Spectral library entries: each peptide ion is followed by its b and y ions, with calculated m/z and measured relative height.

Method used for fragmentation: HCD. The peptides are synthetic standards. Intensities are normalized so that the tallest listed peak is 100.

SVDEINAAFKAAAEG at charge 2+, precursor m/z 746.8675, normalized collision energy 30
187.108 57 b(2)
205.082 18 y(2)
276.119 15 y(3)
302.135 65 b(3)
347.156 4 y(4)
418.193 3 y(5)
431.177 100 b(4)
538.275 5 b(10) 2+
544.261 16 b(5)
546.288 41 y(6)
573.793 6 b(11) 2+
658.304 5 b(6)
693.357 45 y(7)
729.341 22 b(7)
764.394 45 y(8)
800.378 9 b(8)
835.431 33 y(9)
947.447 6 b(9)
949.474 71 y(10)
1062.558 22 y(11)
1146.579 12 b(11)
1191.600 6 y(12)
1217.616 17 b(12)
1288.653 11 b(13)
1306.627 16 y(13)

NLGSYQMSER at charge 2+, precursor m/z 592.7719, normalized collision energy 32
175.119 9 y(1)
228.134 21 b(2)
285.156 3 b(3)
304.162 1 y(2)
372.188 1 b(4)
391.194 7 y(3)
407.182 1 y(6) 2+
522.234 11 y(4)
535.750 1 y(9) 2+
650.293 12 y(5)
813.356 13 y(6)
900.388 17 y(7)
957.409 100 y(8)
1070.494 1 y(9)

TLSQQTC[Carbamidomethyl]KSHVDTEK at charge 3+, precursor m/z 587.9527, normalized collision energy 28
147.113 10 y(1)
215.139 18 b(2)
377.203 4 y(3)
492.230 3 y(4)
552.261 7 y(9) 2+
602.785 5 y(10) 2+
659.336 2 b(6)
666.814 7 y(11) 2+
693.328 5 b(12) 2+
728.357 2 y(6)
730.844 6 y(12) 2+
774.360 100 y(13) 2+
808.373 8 b(14) 2+
815.389 2 y(7)
830.902 2 y(14) 2+

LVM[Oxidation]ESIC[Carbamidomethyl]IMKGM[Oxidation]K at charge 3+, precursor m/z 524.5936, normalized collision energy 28
147.113 7 y(1)
213.160 25 b(2)
240.136 1 y(4) 2+
351.170 5 y(3)
360.195 6 b(3)
442.214 4 y(7) 2+
479.265 4 y(4)
489.238 4 b(4)
498.756 5 y(8) 2+
542.272 12 y(9) 2+
606.793 19 y(10) 2+
610.305 8 y(5)
639.816 4 b(11) 2+
680.311 100 y(11) 2+
689.354 1 b(6)
723.389 6 y(6)
729.845 17 y(12) 2+
883.420 9 y(7)
996.504 1 y(8)
1083.536 3 y(9)

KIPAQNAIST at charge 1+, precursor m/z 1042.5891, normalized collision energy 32
242.186 3 b(2)
538.335 6 b(5)
633.320 5 y(6)
652.378 5 b(6)
723.415 30 b(7)
801.410 100 y(8)
836.499 40 b(8)
914.494 7 y(9)
923.531 14 b(9)

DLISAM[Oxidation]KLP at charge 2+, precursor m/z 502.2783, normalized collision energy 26
116.071 100 y(1)
229.118 69 b(2)
229.155 3 y(2)
288.165 1 y(5) 2+
331.681 1 y(6) 2+
342.202 19 b(3)
357.250 3 y(3)
388.223 22 y(7) 2+
429.234 6 b(4)
444.747 2 b(8) 2+
500.271 2 b(5)
504.285 4 y(4)
575.322 8 y(5)
647.307 10 b(6)
662.354 45 y(6)
775.402 35 b(7)
888.486 69 b(8)

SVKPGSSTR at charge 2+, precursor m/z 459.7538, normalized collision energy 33
175.119 12 y(1)
187.108 2 b(2)
302.656 5 y(6) 2+
366.704 14 y(7) 2+
507.252 6 y(5)
604.305 100 y(6)
732.400 12 y(7)

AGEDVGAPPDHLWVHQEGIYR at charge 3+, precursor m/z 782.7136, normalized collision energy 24
129.066 2 b(2)
175.119 2 y(1)
258.108 4 b(3)
338.182 1 y(2)
373.135 14 b(4)
451.728 2 y(7) 2+
472.204 11 b(5)
501.262 1 y(8) 2+
508.288 2 y(4)
529.225 4 b(6)
594.301 2 y(9) 2+
600.262 17 b(7)
637.330 1 y(5)
650.844 1 y(10) 2+
719.373 3 y(11) 2+
722.846 1 b(14) 2+
776.886 1 y(12) 2+
791.376 2 b(15) 2+
825.413 5 y(13) 2+
855.405 1 b(16) 2+
873.939 100 y(14) 2+
902.448 4 y(7)
909.458 11 y(15) 2+
937.968 70 y(16) 2+
987.503 12 y(17) 2+
1001.516 1 y(8)
1045.016 6 y(18) 2+
1086.511 1 b(20) 2+
1138.048 1 y(20) 2+
1159.538 1 b(12)
1187.596 2 y(9)
1300.680 1 y(10)
1345.617 1 b(13)
1437.739 1 y(11)

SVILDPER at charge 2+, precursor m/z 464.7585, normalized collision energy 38
175.119 39 y(1)
187.108 26 b(2)
401.214 100 y(3)
516.241 15 y(4)
625.356 3 b(6)
629.325 20 y(5)
742.409 21 y(6)

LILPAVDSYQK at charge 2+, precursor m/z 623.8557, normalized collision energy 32
147.113 20 y(1)
227.175 100 b(2)
275.171 3 y(2)
340.259 8 b(3)
438.235 3 y(3)
454.230 81 y(8) 2+
510.772 23 y(9) 2+
525.267 11 y(4)
640.294 10 y(5)
739.362 14 y(6)
810.399 19 y(7)
907.452 92 y(8)
1020.536 25 y(9)

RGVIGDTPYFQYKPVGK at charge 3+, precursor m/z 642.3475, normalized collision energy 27
147.113 58 y(1)
204.134 26 y(2)
303.203 11 y(3)
398.719 21 b(8) 2+
400.255 19 y(4)
426.282 10 b(4)
480.251 9 b(9) 2+
483.774 26 y(8) 2+
528.350 29 y(5)
553.785 16 b(10) 2+
565.306 13 y(9) 2+
598.331 36 b(6)
613.832 58 y(10) 2+
664.356 22 y(11) 2+
691.414 36 y(6)
699.378 100 b(7)
811.920 11 b(14) 2+
819.472 14 y(7)
889.965 12 b(16) 2+
959.495 43 b(9)
966.541 42 y(8)
1106.563 13 b(10)
1129.604 12 y(9)
1226.657 12 y(10)
1397.685 10 b(12)

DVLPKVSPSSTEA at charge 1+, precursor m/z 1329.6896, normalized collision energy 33
215.103 22 b(2)
219.098 1 y(2)
320.145 2 y(3)
328.187 14 b(3)
407.177 2 y(4)
425.239 7 b(4)
494.209 1 y(5)
553.334 9 b(5)
591.262 49 y(6)
652.403 84 b(6)
678.294 30 y(7)
739.435 53 b(7)
777.362 4 y(8)
836.488 3 b(8)
905.457 6 y(9)
923.520 1 b(9)
1002.510 100 y(10)
1010.552 2 b(10)
1115.594 13 y(11)
1214.663 6 y(12)
1240.642 5 b(12)

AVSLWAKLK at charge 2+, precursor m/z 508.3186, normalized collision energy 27
147.113 8 y(1)
171.113 34 b(2)
258.145 15 b(3)
260.197 5 y(2)
323.208 2 y(5) 2+
371.229 3 b(4)
379.750 3 y(6) 2+
388.292 4 y(3)
423.266 51 y(7) 2+
459.329 14 y(4)
472.800 11 y(8) 2+
557.308 3 b(5)
628.345 2 b(6)
645.408 44 y(5)
756.440 1 b(7)
758.492 16 y(6)
845.524 100 y(7)
869.524 7 b(8)
944.593 1 y(8)